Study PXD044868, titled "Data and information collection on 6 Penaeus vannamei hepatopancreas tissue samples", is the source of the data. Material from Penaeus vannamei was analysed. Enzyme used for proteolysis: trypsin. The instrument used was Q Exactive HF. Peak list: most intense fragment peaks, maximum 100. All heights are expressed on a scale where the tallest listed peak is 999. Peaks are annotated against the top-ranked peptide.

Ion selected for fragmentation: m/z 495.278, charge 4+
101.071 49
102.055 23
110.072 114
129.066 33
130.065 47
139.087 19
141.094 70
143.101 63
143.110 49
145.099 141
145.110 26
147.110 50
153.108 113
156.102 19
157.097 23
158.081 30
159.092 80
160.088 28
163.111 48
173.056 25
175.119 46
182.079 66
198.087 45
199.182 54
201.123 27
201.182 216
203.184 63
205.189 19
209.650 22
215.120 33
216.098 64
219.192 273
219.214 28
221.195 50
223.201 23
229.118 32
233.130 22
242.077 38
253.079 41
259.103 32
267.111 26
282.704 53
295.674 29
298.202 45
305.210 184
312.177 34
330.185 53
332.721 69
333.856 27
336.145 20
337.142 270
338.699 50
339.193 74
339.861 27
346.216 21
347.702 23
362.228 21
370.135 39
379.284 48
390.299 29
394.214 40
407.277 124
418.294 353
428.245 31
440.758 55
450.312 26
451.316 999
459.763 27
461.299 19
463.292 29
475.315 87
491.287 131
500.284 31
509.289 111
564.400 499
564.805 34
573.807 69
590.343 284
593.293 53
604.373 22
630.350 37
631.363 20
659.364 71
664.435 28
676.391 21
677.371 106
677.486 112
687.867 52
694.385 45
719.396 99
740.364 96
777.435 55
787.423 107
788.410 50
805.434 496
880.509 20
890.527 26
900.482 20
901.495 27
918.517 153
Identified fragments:
  175.119 y1 +R
  664.435 y3 +GK(itraq8)
  332.721 y3++
  880.509 y5 +TD
  440.758 y5++
  509.289 y6++ +H
  339.861 y6+++
  573.807 y7++ +E
  630.350 y8++ +I
  687.867 y9++ +D
  491.287 b1 +(itraq8)-W
  604.373 b2 +L
  719.396 b3 +D
  500.284 y6-H2O++
  564.805 y7-H2O++
  463.292 a1
  102.055 immonium E
  110.072 immonium H
  159.092 immonium W
  305.210 tag ion
First choice: (itraq8)-WLDIEHTDGK(itraq8)R
Confidence: fairly high
Share of listed intensity explained: 16%
Cleavages seen: 8 of 10
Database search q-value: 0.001